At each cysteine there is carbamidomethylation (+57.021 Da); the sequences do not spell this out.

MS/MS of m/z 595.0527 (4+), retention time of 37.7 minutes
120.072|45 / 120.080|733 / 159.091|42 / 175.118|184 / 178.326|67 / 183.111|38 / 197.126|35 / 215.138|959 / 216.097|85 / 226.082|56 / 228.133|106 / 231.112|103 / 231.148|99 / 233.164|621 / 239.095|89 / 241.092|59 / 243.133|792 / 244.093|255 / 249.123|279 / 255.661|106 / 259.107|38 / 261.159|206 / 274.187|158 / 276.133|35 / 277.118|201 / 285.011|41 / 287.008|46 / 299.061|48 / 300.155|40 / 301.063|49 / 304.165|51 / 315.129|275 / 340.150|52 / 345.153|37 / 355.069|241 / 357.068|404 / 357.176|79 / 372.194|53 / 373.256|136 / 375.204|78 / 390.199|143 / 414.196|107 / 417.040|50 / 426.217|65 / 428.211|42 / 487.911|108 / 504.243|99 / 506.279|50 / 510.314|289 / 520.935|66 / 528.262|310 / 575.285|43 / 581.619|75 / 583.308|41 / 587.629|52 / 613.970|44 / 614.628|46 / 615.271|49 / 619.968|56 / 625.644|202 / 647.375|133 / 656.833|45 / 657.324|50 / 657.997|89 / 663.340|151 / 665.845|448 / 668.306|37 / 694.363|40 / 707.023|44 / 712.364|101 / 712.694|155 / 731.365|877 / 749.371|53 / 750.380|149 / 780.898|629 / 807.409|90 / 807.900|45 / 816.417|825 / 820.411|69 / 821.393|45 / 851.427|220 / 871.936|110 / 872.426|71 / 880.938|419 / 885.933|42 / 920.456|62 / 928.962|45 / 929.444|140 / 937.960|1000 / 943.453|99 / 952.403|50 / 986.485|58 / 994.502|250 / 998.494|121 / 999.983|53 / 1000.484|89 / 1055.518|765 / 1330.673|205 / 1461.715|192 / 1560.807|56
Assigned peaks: 175.118 (y1 +R) | 274.187 (y2 +V) | 373.256 (y3 +V) | 510.314 (y4 +H) | 255.661 (y4(2+)) | 647.375 (y5 +H) | 807.409 (y6 +C) | 1055.518 (y8 +FT) | 528.262 (y8(2+)) | 243.133 (b2 +IE) | 390.199 (b3 +F) | 372.194 (b3-H2O) | 986.485 (b9-NH3) | 215.138 (a2) | 315.129 (int(NEA)) | 357.176 (int(LNE)) | 375.204 (int(FLN)) | 428.211 (int(LNEA)) | 504.243 (int(EFLN)) | 120.080 (imm. F)
Putative peptide: IEFLNEASVMKGFTCHHVVR picked at isotope +3 (prob. 0.90)
Molecular formula: C105H164N30O29S2; Share of listed intensity explained: 32%; Protein: Insulin receptor (INSR, P06213); Location: 1069-1088; Taxon: Homo sapiens; Order not fixed by the main ion series: I1-E2, L4-G12, F13-T14

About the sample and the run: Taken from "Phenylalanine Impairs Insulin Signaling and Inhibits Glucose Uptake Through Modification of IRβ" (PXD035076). The sample was obtained from Homo sapiens. Sample details: strain: HepG2; material: cells; genotype: ectopic expression of FLAG-tagged insulin receptor; extract: anti-FLAG immunoprecipitate of insulin receptor, on-bead trypsin digest. The peptides come from proteins digested with trypsin. The instrument in this experiment was Orbitrap Fusion Lumos; ions were fragmented by HCD.